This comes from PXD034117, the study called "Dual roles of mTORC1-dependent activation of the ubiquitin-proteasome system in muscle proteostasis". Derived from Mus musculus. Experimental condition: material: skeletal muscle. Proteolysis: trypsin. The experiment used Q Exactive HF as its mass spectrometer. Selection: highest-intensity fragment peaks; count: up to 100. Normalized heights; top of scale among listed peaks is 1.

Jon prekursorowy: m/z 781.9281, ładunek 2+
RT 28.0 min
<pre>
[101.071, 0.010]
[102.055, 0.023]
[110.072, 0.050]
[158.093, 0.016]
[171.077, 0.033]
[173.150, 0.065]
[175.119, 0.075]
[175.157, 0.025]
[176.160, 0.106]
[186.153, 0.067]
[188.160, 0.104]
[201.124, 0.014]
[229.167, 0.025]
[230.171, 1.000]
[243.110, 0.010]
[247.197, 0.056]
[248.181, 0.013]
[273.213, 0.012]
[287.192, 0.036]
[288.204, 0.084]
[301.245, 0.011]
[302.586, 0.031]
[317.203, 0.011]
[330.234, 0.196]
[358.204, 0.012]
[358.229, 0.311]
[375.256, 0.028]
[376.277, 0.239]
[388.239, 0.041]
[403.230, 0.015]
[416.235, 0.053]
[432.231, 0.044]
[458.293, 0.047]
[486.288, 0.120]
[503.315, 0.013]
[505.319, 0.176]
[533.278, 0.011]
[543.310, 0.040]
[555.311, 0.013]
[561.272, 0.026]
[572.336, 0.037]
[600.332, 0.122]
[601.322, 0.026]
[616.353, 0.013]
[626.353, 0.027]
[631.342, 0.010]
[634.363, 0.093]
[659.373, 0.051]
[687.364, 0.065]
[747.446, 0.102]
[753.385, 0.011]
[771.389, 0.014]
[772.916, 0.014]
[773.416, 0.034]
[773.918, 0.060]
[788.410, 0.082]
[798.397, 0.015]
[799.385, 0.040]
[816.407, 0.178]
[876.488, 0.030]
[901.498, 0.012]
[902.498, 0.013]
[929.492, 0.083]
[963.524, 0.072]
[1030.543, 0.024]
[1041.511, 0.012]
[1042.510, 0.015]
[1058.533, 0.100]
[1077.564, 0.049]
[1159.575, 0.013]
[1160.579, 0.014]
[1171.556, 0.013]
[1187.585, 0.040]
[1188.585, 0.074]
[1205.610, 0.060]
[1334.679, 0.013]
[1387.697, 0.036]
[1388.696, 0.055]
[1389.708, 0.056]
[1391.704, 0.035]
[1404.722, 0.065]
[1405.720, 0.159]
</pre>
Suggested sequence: (+229.16)-QQNSELEEK(+229.16) (prob. 99%)
Modified residues: a TMT 6/10/11-plex tag on the N-terminus and a TMT 6/10/11-plex tag on K9
Error: +4.0 ppm
Intensity explained: 66%
Bond coverage: 8 of 8
Protein's organism: Mus musculus
Neutral mass: 1561.842 Da
Residues the ladder does not order: none
Peak identities:
| m/z | ion |
|---|---|
| 101.071 | imm(Q) |
| 102.055 | imm(E) |
| 230.171 | cleaved tag |
| 243.110 | internal QN |
| 330.234 | a1 |
| 358.229 | b1 |
| 376.277 | y1 |
| 458.293 | a2 |
| 486.288 | b2 |
| 505.319 | y2 |
| 572.336 | a3 |
| 600.332 | b3 |
| 616.353 | y3-H2O |
| 634.363 | y3 |
| 659.373 | a4 |
| 687.364 | b4 |
| 747.446 | y4 |
| 772.916 | p-H2O++ |
| 773.416 | p-NH3++ |
| 773.918 | p-NH3++ isotope |
| 788.410 | a5 |
| 798.397 | b5-H2O |
| 799.385 | b5-NH3 |
| 816.407 | b5 |
| 876.488 | y5 |
| 901.498 | a6 |
| 902.498 | a6 isotope |
| 929.492 | b6 |
| 963.524 | y6 |
| 1030.543 | a7 |
| 1041.511 | b7-NH3 |
| 1042.510 | b7-NH3 isotope |
| 1058.533 | b7 |
| 1077.564 | y7 |
| 1159.575 | a8 |
| 1160.579 | a8 isotope |
| 1187.585 | b8 |